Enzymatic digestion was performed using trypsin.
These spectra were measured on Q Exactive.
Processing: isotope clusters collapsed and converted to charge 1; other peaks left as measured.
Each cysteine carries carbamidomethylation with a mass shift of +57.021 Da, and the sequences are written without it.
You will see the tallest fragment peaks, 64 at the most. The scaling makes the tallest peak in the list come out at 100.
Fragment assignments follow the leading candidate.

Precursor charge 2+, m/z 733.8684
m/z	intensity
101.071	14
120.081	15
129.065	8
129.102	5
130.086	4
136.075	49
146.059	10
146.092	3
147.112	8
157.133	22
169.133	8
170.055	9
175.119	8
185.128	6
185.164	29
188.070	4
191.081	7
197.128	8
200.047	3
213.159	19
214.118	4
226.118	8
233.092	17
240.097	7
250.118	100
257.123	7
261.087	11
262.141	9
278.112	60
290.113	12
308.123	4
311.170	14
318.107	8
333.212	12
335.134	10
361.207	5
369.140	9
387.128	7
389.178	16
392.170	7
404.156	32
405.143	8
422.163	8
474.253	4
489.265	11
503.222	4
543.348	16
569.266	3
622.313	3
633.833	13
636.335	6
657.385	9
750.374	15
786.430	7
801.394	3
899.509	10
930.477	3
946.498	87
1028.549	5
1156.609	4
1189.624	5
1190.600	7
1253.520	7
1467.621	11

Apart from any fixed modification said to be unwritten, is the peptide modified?
No, nothing to report.

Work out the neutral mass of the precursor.
By the relation M = (m/z − 1.00728) × 2, M is 1465.722 Da.

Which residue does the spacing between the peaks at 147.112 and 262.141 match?
The separation is 115.029, consistent with aspartate (D) at residue mass 115.027.

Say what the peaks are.
y1 +K = 147.11 | y2 +D = 262.14 | y3 +V = 361.21 | y5 +GA = 489.27 | y6 +F = 636.34 | y7 +N = 750.37 | y9 +PV = 946.50 | y12 +GSV = 1189.62 | b2 +NY = 278.11 | b3 +G = 335.13 | b4 +S = 422.16 | y1-H2O = 129.10 | y1-NH3 = 130.09 | y10-NH3 = 1028.55 | b2-NH3 = 261.09 | b3-NH3 = 318.11 | b4-H2O = 404.16 | b4-NH3 = 405.14 | b5-H2O = 503.22 | a2 = 250.12 | internal GA-CO = 101.07 | internal GA = 129.07 | internal VP-CO = 169.13 | internal VP = 197.13 | internal VN = 214.12 | internal YGS-H2O = 290.11 | internal YGS = 308.12 | internal PVN = 311.17 | immonium F = 120.08 | immonium Y = 136.08

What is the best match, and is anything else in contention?
NYGSVPVNFGAVDK
Certainty: 99%